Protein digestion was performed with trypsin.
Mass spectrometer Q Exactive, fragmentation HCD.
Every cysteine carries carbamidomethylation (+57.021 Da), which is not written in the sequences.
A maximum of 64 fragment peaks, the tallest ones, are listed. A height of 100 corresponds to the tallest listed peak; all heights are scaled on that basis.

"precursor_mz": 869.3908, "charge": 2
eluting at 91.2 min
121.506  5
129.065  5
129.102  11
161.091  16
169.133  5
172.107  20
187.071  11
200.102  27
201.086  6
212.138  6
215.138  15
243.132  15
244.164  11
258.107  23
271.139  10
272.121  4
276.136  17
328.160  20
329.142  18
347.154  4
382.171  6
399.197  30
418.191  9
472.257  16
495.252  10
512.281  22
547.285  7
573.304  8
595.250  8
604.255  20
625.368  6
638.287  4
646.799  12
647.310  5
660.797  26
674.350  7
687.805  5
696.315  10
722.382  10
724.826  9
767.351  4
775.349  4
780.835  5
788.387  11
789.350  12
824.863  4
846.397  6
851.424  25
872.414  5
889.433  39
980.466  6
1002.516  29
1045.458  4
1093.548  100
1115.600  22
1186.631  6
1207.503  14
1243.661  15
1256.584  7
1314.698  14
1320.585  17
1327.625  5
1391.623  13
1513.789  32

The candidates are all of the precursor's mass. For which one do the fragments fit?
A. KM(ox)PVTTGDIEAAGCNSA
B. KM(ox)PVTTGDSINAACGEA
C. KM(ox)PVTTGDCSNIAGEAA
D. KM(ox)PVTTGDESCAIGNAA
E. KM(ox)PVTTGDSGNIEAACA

Answer: C
Per candidate, the matched b and y ions number 6 for A, 6 for B, 17 for C, 8 for D and 6 for E.

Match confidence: 98%
Peak identities: {"y2": 161.091, "b2-64": 212.138, "int AGE": 258.107, "y3-18": 272.121, "b2": 276.136, "y4-18": 329.142, "y4": 347.154, "y5": 418.191, "b4": 472.257, "b5": 573.304, "b11-18^2": 595.250, "b11^2": 604.255, "b12^2": 660.797, "b6": 674.350, "b13-17^2": 687.805, "b13^2": 696.315, "b14^2": 724.826, "b15-17^2": 780.835, "b15^2": 789.350, "b16^2": 824.863, "b8": 846.397, "b11": 1207.503, "b12-64": 1256.584, "b12": 1320.585, "b13-64": 1327.625, "b13": 1391.623}